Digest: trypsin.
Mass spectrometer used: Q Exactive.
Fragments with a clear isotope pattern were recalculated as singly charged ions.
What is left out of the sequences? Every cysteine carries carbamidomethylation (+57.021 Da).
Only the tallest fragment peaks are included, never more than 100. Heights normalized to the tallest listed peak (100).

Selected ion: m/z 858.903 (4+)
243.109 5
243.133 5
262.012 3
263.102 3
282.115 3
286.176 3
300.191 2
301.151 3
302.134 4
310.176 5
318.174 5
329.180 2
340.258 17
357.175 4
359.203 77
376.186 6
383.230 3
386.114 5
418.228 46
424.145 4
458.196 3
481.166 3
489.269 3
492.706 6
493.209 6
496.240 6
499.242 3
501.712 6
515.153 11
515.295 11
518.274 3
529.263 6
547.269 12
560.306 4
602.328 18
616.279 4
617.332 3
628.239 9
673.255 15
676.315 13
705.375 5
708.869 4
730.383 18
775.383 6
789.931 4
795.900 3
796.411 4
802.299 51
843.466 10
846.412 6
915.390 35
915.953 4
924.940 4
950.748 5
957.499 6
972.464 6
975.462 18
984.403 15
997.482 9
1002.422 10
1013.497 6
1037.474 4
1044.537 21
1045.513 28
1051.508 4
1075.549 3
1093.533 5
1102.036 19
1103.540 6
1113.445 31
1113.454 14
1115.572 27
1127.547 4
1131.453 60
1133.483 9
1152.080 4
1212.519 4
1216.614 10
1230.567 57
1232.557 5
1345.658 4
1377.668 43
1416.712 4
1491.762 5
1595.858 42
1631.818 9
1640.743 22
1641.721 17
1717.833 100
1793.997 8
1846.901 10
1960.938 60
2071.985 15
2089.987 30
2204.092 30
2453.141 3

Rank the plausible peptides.
HSGFEDELSEVLENQSSQAELKEAVEEPSSK (confidence 99%)

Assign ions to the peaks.
  1960.938 y18+
  1131.453 b10+
  802.299 b7+
  418.228 y4+
  915.390 b8+
  1113.445 b10-H2O+
  2089.987 y19+
  1045.513 y19++
  1102.036 y20++
  975.462 y9+
  2071.985 y19-H2O+
  984.403 b9-H2O+
  673.255 b6+
  676.315 y6+
  547.269 y5+
  1846.901 y17+
  1002.422 b9+
  1631.818 y15+
  972.464 y18-NH3++
  529.263 y5-H2O+
  846.412 y8+
  493.209 b9-H2O++ iso1
  492.706 b9-H2O++
  1103.540 y10+
  775.383 y7+
  501.712 b9++
  1093.533 y20-NH3++
  243.109 int NQ
  243.133 int EL
  1416.712 y13+
  1212.519 b11-H2O+
  357.175 int LEN
  708.869 y13++
  1345.658 y12+
  458.196 b8++
  282.115 b3+
  329.180 int KEA